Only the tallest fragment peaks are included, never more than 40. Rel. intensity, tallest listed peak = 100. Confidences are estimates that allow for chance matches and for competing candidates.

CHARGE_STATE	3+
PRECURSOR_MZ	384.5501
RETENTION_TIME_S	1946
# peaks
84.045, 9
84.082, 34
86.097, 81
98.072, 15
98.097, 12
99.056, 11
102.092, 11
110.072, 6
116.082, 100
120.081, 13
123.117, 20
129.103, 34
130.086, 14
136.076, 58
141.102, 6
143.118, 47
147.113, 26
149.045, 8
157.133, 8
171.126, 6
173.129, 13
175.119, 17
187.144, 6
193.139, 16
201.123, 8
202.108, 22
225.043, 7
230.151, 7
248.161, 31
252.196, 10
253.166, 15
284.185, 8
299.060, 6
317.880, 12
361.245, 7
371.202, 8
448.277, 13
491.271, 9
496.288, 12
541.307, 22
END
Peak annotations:
ion	m/z
y1 +K	147.113
y2 +T	248.161
y3 +I	361.245
y4 +S	448.277
y8++	491.271
b4	541.307
y1-H2O	129.103
y1-NH3	130.086
y2-H2O	230.151
a1	143.118
internal SI-CO	173.129
internal SI	201.123
internal RVD	371.202
K-NH3 immonium	84.082
L/I immonium	86.097
Y immonium	136.076
Likeliest peptide: (cam)-IRVDYSITK [more likely than not, 65%] or IRVD(cam)YSITK [less likely, 20%]
Species: Homo sapiens | Precursor neutral mass: 1150.628 Da

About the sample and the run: The biological source of the sample is Homo sapiens. Conditions of this sample: strain: THP-1; material: nuclear lysate; treatment: anti-QKI5 immunoprecipitation. Digest: trypsin. MS instrument: Q Exactive | fragmentation: HCD.